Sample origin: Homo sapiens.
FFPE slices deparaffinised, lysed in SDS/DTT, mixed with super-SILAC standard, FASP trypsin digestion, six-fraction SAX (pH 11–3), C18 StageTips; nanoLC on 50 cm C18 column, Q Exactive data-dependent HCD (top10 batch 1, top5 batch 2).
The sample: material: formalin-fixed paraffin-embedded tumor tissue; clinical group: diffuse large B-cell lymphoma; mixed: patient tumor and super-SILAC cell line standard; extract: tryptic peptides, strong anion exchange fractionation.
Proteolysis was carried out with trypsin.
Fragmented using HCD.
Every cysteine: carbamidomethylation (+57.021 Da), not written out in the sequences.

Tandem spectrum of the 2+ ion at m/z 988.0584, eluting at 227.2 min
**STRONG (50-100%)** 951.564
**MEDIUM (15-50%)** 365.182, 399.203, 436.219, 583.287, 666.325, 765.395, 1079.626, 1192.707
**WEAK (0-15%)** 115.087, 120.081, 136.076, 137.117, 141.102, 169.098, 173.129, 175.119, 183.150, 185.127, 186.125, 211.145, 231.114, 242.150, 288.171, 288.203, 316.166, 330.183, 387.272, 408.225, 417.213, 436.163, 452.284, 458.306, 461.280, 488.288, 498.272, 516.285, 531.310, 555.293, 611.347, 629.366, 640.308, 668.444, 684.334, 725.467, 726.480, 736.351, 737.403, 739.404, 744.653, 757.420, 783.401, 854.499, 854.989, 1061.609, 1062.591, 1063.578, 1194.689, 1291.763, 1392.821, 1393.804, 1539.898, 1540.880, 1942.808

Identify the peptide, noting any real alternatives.
(-17.03)-QGVPAFTVLQPEGPLAVLR
Confidence: near certain

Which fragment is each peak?
175.119 [y1], 288.203 [y2], 387.272 [y3], 458.306 [y4], 668.444 [y6], 725.467 [y7], 951.564 [y9], 1079.626 [y10], 1192.707 [y11], 1291.763 [y12], 1392.821 [y13], 1539.898 [y14], 365.182 [b4], 436.219 [b5], 583.287 [b6], 684.334 [b7], 783.401 [b8], 1061.609 [y10-H2O], 1062.591 [y10-NH3], 531.310 [y10-H2O(2+)], 666.325 [b7-H2O], 765.395 [b8-H2O], 408.225 [a5], 555.293 [a6], 141.102 [PA-CO internal], 169.098 [PA internal], 183.150 [PL-CO internal], 185.127 [LA internal], 211.145 [PL internal], 242.150 [LQ internal], 316.166 [PAF internal], 417.213 [PAFT internal], 516.285 [PAFTV internal], 629.366 [PAFTVL internal], 120.081 [imm F]

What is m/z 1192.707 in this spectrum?
Peak m/z 1192.707 -> y11: the last 11 residues (LQPEGPLAVLR), charge 1+.

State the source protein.
Folylpolyglutamate synthase, mitochondrial (FPGS, Q05932), residues 249 to 267.

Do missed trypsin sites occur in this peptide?
None.